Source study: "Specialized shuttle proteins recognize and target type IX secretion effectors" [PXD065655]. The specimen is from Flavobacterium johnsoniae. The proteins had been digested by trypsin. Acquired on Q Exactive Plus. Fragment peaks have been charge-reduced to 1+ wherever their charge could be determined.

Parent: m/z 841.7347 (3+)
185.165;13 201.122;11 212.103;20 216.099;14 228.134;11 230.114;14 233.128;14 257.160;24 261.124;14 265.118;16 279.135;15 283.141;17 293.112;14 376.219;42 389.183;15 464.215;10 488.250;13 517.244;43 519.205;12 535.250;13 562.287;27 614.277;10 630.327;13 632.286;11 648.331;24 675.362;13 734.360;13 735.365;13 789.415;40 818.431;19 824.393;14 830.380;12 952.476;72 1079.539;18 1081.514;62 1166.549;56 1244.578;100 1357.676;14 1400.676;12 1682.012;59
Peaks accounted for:
y3 +TQK: 376.22
y4 +E[Carbamidomethyl]: 562.29
y5 +L: 675.36
y6 +N: 789.42
y7 +Y: 952.48
y8 +E: 1081.51
y9 +Y: 1244.58
y10 +I: 1357.68
b3 +AGT: 230.11
b5 +AY: 464.22
b6 +A: 535.25
b7 +I: 648.33
b8 +S: 735.37
b12: 1166.55
y2-H2O: 257.16
y9-NH3++: 614.28
b3-H2O: 212.10
b4-H2O: 283.14
b6-H2O: 517.24
b7-H2O: 630.33
internal IS: 201.12
internal TN: 216.10
internal NL: 228.13
internal YE-CO: 265.12
internal YE: 293.11
Best match: AGTAYAISTNTDIYEYNLE[Carbamidomethyl]TQK (fairly high)
Modifications: carbamidomethylation on E19; Calculated mass: 2522.1813 Da; Mass error: +0.4 ppm; Explained intensity: 73%; Backbone bonds with an ion: 13 of 21; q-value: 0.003; Observed mass: 2522.182 Da